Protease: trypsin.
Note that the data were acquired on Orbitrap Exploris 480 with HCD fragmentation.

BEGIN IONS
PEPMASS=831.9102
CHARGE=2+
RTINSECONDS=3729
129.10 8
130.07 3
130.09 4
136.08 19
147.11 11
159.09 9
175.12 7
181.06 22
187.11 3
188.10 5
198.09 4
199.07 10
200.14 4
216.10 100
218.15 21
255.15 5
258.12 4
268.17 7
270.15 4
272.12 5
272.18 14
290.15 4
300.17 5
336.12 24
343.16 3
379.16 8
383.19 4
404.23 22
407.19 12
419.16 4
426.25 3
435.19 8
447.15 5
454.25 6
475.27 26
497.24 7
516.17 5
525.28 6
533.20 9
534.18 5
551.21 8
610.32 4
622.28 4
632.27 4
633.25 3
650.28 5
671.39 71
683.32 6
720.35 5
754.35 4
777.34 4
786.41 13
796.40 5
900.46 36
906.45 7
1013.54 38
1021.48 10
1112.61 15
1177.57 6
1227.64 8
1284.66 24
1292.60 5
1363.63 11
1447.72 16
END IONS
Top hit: SQYGDVINDPVAWAK (confident, 99%)
Molecular formula: C75H111N19O24
Calculated mass: 1661.8049 Da
Mass error: +0.5 ppm
Matched intensity: 78%
Observed mass: 1661.806 Da
Annotated peaks:
216.10	b2
671.39	y6
1013.54	y9
900.46	y8
475.27	y4
1284.66	y12
336.12	int. YGD
404.23	y3
218.15	y2
136.08	immonium Y
1447.72	y13
1112.61	y10
786.41	y7
147.11	y1
199.07	b2-NH3
159.09	immonium W
533.20	b5-H2O
379.16	b3
435.19	int. YGDV
551.21	b5
129.10	y1-H2O
1227.64	y11
268.17	int. PVA
525.28	int. PVAWA
454.25	int. PVAW
534.18	b5-NH3
188.10	a2
650.28	b6
272.12	int. GDV
198.09	b2-H2O
632.27	b6-H2O
130.09	y1-NH3
622.28	a6
419.16	b4-NH3
258.12	int. AW
383.19	int. DPVA
200.14	y2-H2O
343.16	int. IND
633.25	b6-NH3